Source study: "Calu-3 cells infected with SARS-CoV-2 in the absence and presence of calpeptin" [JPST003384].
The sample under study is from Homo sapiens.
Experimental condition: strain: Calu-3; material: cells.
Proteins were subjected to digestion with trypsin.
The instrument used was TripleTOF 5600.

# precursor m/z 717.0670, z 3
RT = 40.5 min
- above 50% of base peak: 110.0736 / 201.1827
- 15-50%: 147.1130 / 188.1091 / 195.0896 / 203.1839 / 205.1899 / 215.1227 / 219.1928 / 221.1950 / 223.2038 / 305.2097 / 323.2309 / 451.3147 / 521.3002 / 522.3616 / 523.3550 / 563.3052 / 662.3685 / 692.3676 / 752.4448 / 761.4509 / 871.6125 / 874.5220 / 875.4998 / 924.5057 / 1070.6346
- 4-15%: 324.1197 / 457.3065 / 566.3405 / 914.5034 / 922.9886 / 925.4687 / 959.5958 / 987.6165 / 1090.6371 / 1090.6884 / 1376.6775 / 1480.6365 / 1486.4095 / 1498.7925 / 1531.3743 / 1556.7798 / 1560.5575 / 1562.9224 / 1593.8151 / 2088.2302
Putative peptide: (itraq8)-EEVVLLTHGDSVDK(itraq8)
P(correct): 99%
Close rivals: nothing close
Modifications: an iTRAQ 8-plex tag on the N-terminus and an iTRAQ 8-plex tag on K14; Calculated mass: 2148.1888 Da; Share of listed intensity explained: 33%; Cleavages seen: 8 of 13; Protein: GMP synthase [glutamine-hydrolyzing] (GMPS, P49915); Location: 146-159; Protein's organism: Homo sapiens; Precursor neutral mass: 2148.179 Da
Peaks accounted for: 110.0736 [imm(H)] | 451.3147 [y_1] | 563.3052 [b_2] | 566.3405 [y_2] | 662.3685 [b_3] | 752.4448 [y_4] | 874.5220 [b_5] | 924.5057 [y_6] | 987.6165 [b_6] | 1070.6346 [b_7-H2O]